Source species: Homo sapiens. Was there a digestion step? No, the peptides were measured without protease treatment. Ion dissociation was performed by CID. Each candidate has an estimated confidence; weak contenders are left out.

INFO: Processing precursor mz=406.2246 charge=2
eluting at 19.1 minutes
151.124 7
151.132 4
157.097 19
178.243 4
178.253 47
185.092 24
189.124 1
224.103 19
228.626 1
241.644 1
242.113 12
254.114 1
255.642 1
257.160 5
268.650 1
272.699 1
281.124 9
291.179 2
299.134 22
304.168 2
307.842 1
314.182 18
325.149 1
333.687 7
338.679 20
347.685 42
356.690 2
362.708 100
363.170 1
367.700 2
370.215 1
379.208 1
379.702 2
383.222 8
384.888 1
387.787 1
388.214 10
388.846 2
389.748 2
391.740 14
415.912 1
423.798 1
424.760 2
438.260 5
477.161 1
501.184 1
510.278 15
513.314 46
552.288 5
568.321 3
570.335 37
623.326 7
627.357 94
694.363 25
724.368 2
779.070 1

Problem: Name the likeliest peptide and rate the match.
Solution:
- SPGGPRAAV: almost certain

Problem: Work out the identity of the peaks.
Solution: 157.097 [a(2)], 185.092 [b(2)], 189.124 [y(2)], 224.103 [b(3)-H2O], 242.113 [b(3)], 257.160 [y(5) 2+], 281.124 [b(4)-H2O], 299.134 [b(4)], 314.182 [y(7) 2+], 338.679 [b(8)-H2O 2+], 347.685 [b(8) 2+], 362.708 [y(8) 2+], 513.314 [y(5)], 552.288 [b(6)], 570.335 [y(6)], 623.326 [b(7)], 627.357 [y(7)], 694.363 [b(8)]

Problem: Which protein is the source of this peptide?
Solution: Smoothelin (SMTN, P53814), residues 779 to 787.